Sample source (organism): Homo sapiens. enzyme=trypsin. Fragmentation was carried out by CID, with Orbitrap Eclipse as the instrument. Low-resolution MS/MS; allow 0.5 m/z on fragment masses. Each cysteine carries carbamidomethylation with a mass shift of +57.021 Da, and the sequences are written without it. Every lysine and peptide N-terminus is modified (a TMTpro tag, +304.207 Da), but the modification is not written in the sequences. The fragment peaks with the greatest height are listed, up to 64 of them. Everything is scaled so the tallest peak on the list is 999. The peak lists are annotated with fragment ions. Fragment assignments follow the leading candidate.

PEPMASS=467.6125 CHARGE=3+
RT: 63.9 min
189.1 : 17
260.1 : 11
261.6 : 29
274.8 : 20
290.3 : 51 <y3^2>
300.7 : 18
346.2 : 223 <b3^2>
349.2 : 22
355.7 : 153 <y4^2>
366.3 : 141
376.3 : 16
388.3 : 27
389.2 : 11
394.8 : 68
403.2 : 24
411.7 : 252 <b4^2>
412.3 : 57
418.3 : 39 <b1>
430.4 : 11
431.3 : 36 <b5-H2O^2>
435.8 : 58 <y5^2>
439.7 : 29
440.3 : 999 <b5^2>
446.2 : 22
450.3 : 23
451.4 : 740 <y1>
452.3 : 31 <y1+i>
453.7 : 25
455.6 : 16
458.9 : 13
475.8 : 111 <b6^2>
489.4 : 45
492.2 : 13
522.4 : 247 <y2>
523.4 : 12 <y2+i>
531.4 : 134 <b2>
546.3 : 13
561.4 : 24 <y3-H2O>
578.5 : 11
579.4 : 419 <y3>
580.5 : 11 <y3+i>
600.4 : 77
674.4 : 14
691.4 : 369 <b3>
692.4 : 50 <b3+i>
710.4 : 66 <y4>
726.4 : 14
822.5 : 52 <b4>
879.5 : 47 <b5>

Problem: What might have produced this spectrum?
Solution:
* IICMGAK (prob. 99%)

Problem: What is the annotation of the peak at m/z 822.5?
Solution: m/z 822.5 = b4; the first 4 residues (IICM), charge 1+.

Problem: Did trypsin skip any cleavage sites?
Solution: Missed cleavages: none.

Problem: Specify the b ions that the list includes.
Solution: b1, b2, b3, b4, b5 and b6.